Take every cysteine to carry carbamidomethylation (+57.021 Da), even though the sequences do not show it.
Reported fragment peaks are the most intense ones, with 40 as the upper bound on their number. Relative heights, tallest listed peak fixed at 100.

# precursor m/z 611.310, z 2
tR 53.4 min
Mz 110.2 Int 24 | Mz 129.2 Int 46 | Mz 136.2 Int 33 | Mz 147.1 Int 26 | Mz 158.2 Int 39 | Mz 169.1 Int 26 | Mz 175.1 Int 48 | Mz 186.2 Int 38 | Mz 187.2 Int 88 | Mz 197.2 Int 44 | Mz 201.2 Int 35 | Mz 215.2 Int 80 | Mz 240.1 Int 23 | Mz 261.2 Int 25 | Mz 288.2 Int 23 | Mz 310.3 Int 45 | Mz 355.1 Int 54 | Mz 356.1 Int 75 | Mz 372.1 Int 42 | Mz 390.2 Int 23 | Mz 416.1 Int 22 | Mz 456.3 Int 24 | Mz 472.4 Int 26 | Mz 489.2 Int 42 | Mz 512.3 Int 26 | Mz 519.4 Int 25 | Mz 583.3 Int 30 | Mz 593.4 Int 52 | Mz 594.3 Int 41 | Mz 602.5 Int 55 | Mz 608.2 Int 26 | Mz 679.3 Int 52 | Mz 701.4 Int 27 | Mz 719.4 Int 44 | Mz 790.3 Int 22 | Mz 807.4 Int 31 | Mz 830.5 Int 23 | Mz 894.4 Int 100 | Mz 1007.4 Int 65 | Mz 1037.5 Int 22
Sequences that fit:
  LTLSQAEW(diox)NK, probability 0.90
PTMs: dioxidation on W8 | Molecular formula: C53H84N14O19 | Calculated monoisotopic mass: 1220.6037 Da | Protein match: YomR (SPN3US_0168, G5DER1) | Protein positions: 1067-1076
Peak annotations: y1-H2O = 129.2; y1 = 147.1; a2 = 187.2; b2-H2O = 197.2; b2 = 215.2; y2 = 261.2; b3-H2O = 310.3; precursor-H2O^2+ = 602.5; y4 = 608.2; y5 = 679.3; y6-NH3 = 790.3; y6 = 807.4; y7 = 894.4; y8 = 1007.4

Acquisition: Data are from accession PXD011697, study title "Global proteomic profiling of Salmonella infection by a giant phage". Organism: Salmonella phage SPN3US. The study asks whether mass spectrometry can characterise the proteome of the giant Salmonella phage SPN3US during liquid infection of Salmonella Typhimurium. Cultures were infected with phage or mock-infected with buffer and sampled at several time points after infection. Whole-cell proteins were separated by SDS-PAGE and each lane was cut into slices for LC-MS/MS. Sample details: material: cells; medium: M9CA medium with glucose. The protease here was trypsin. Instrument: Orbitrap Fusion Lumos. Fragment m/z values are accurate only to about 0.5.